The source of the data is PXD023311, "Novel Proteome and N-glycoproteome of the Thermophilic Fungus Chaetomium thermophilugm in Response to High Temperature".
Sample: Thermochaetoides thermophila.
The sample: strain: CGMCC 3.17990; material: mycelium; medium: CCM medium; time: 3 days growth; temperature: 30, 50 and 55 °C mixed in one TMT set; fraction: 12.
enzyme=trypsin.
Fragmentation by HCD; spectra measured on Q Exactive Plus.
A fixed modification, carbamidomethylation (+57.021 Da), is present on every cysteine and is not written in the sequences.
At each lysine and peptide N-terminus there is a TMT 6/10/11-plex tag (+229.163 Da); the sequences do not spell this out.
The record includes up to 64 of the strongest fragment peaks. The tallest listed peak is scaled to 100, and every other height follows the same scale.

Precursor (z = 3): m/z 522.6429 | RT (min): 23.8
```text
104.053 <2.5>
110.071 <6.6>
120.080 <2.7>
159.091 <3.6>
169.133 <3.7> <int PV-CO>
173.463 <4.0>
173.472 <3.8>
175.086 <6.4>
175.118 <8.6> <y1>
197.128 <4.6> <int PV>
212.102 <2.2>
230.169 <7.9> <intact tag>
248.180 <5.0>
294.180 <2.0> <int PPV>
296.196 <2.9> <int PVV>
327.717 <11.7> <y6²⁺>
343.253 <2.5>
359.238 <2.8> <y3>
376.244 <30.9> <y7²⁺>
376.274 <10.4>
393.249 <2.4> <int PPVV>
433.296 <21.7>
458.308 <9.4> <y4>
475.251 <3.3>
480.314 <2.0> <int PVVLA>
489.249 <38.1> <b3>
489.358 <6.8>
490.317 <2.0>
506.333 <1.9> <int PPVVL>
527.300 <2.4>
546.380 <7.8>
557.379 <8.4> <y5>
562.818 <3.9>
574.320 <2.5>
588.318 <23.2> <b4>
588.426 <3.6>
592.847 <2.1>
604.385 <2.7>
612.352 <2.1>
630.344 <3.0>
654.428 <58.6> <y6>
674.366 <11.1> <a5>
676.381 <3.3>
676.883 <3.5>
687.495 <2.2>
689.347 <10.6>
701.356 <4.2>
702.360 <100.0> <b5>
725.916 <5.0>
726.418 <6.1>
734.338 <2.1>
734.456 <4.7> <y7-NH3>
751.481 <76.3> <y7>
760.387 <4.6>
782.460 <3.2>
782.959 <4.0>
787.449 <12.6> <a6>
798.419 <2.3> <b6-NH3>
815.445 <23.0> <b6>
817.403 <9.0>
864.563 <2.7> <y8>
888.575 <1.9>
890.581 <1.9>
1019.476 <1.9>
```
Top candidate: GSDVNLPPVVLAR, probability 0.99
Elemental formula: C67[13C]4H121N18[15N]O20
Mass error: -4.5 ppm
Share of listed intensity explained: 72%
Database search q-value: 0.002
Source protein: Glutamate carboxypeptidase-like protein (CTHT_0040340, G0S9Y6)
Measured neutral mass: 1564.907 Da
Specificity: one end was not made by the enzyme
Order taken from the database: G1-D3, L11-A12